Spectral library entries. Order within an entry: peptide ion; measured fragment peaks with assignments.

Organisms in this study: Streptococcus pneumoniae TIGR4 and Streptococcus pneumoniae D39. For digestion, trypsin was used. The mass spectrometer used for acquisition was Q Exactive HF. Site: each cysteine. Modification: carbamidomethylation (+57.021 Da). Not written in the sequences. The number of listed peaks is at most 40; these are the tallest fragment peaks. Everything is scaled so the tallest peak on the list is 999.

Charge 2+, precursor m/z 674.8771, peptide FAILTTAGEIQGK
117.745 / 153
120.081 / 503 Imm-F
141.752 / 159
191.118 / 320 a2
219.112 / 999 b2
235.042 / 176
314.182 / 191 b3-H2O
332.195 / 642 b3
445.277 / 351 b4
631.338 / 218 y6
702.370 / 235 y7
803.434 / 262 y8
904.469 / 390 b9
916.740 / 170
946.464 / 176
Certainty: confident, 99%

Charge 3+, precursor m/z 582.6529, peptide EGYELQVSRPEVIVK
129.102 / 149 y1-H2O
130.087 / 143 y1-NH3
136.076 / 999 Imm-Y
141.066 / 46
147.108 / 264
169.062 / 101 b2-H2O
193.098 / 76
215.140 / 43
242.150 / 46 int(LQ)
246.181 / 198 y2
265.120 / 52 int(YE-CO)
293.113 / 190 int(YE)
304.127 / 137
326.173 / 39 int(PEV)
332.126 / 90 b3-H2O
353.181 / 45
359.269 / 38 y3
461.165 / 60 b4-H2O
464.286 / 68 y8(2+)
513.818 / 79 y9(2+)
569.315 / 86
577.850 / 127 y10(2+)
634.390 / 150 y11(2+)
668.374 / 68
682.394 / 53
689.915 / 42 y12-H2O(2+)
697.366 / 48
698.911 / 70 y12(2+)
781.454 / 68
796.425 / 57
881.524 / 59
909.518 / 179
927.542 / 43
994.593 / 58
1022.612 / 81
1026.623 / 60 y9
1027.612 / 38
1038.557 / 37
1133.617 / 47
1151.639 / 46
Certainty: confident, 99%

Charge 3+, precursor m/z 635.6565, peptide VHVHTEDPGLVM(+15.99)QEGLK
147.113 / 313 y1
166.059 / 91
175.118 / 92
201.126 / 101
220.107 / 94
220.971 / 95
232.137 / 80
233.165 / 221
237.136 / 355 b2
260.196 / 660 y2
261.158 / 187
266.181 / 85
317.220 / 191 y3
336.207 / 137 b3
360.159 / 124
375.223 / 218
376.185 / 999
400.682 / 120 b7-H2O(2+)
409.692 / 230 b7(2+)
410.185 / 92
446.265 / 139 y4
461.277 / 194
483.184 / 185 int(HTED)
486.732 / 88 b9(2+)
557.295 / 156 y5-NH3
574.310 / 108 b5
582.252 / 141
626.756 / 107
657.352 / 374 y6-CH4SO
720.322 / 99
721.346 / 320 y6
722.362 / 114
756.422 / 288 y7-CH4SO
800.352 / 106
818.373 / 390 b7
820.417 / 237 y7
926.524 / 144 y9-CH4SO
972.447 / 286 b9
1023.608 / 95
1231.568 / 88
Certainty: confident, 99%